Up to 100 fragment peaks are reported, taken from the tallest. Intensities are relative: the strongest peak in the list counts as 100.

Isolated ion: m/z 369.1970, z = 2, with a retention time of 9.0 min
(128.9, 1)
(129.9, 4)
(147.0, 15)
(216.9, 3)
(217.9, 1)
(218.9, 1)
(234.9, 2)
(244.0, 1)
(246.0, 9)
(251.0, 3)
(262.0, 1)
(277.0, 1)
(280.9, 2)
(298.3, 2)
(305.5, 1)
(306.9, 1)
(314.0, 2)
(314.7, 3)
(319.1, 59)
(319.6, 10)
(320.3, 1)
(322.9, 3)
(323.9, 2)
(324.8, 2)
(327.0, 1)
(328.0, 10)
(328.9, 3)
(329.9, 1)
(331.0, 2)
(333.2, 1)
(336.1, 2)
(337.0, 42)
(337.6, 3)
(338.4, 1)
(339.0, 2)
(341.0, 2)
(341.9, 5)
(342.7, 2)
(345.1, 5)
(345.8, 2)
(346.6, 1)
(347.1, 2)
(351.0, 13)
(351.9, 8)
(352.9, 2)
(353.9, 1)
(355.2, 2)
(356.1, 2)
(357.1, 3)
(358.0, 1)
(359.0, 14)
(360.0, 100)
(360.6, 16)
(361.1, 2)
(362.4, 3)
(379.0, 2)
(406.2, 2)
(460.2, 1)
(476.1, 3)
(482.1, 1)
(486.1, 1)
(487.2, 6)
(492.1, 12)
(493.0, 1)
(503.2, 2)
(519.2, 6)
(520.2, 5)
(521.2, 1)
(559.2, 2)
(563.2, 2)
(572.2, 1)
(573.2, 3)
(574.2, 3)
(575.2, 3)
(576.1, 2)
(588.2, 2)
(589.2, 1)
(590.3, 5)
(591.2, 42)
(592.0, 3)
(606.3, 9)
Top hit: YASPTAK (prob. 0.35); alternatively MSSTLAK (prob. 0.20)
Measured neutral mass: 736.379 Da
Assignments for the leading candidate: p-H2O++ at 360.0, y(3) at 319.1, b(6) at 591.2, y(1) at 147.0, a(5) at 492.1, b(5) at 520.2, b(6)-H2O at 573.2, b(2)-H2O at 216.9, b(6) isotope at 592.0, y(5) at 503.2, b(5) isotope at 521.2

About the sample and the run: Sampled organism(s): Homo sapiens. Protease for the digest: trypsin. For these measurements the instrument was LTQ Orbitrap Velos. Fragments were measured at unit resolution, so match them within 0.5 m/z.